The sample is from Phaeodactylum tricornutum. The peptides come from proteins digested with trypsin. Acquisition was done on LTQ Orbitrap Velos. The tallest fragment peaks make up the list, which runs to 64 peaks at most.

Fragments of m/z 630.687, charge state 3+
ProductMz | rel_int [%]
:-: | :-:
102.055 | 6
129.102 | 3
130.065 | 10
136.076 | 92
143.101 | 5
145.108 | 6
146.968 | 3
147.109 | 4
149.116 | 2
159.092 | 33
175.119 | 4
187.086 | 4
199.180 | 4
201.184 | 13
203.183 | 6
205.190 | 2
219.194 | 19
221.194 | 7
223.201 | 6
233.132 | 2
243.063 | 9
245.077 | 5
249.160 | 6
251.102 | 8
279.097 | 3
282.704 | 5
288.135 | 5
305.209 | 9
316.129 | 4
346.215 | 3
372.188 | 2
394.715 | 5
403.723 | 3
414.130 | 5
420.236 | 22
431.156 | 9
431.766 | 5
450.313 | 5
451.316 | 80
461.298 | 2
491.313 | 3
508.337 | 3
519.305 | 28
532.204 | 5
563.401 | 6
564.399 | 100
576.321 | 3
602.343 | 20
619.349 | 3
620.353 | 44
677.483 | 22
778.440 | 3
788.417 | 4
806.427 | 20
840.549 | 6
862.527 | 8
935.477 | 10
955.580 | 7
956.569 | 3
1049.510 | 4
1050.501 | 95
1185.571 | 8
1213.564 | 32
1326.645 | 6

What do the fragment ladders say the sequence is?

The precursor sits at m/z 630.687 with charge 3+, so the neutral mass is 1889.039 Da.

From a start of water plus a proton (19.018), the y ions read from the C-terminal end:
y1 451.316: +432.298 = K(+304.21)
y2 564.399: +113.083 = L/I
y3 677.483: +113.084 = L/I
y4 840.549: +163.066 = Y
y5 955.580: +115.031 = D
Step from the last y ion to MH+: 934.47 = unidentified residues

The b-ion series, read from the N-terminus, with a start of 1.007 (one proton):
b1 420.236: +419.229 = D with the terminal +304.21
b2 519.305: +99.069 = V
b3 620.353: +101.048 = T
b4 806.427: +186.074 = W
b5 935.477: +129.050 = E
b6 1050.501: +115.024 = D
b7 1213.564: +163.063 = Y
b8 1326.645: +113.081 = L/I
Remainder from the last b ion to MH+ minus water: 545.39 = possibly K(+304.21) + L/I (order not shown)

The sequence assigned to this spectrum is (+304.21)-DVTWEDYILK(+304.21), and its computed mass is 1889.040 Da. The masses do not tell L from I, so that choice is not read from the ladders.

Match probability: 99%
Interpreted peaks: y1 +K(+304.21) at 451.316, y2 +L at 564.399, y2++ at 282.704, y3 +I at 677.483, y4 +Y at 840.549, y5 +D at 955.580, b1 +(+304.21)-D at 420.236, b2 +V at 519.305, b3 +T at 620.353, b4 +W at 806.427, b5 +E at 935.477, b6 +D at 1050.501, b7 +Y at 1213.564, b8 +I at 1326.645, b3-H2O at 602.343, b4-H2O at 788.417, a2 at 491.313, a4 at 778.440, a7 at 1185.571, int. ED at 245.077, int. DY-CO at 251.102, int. DY at 279.097, int. TW at 288.135, int. WE at 316.129, int. WED at 431.156, int. TWED at 532.204, imm E at 102.055, imm Y at 136.076, imm W at 159.092, cleaved tag at 305.209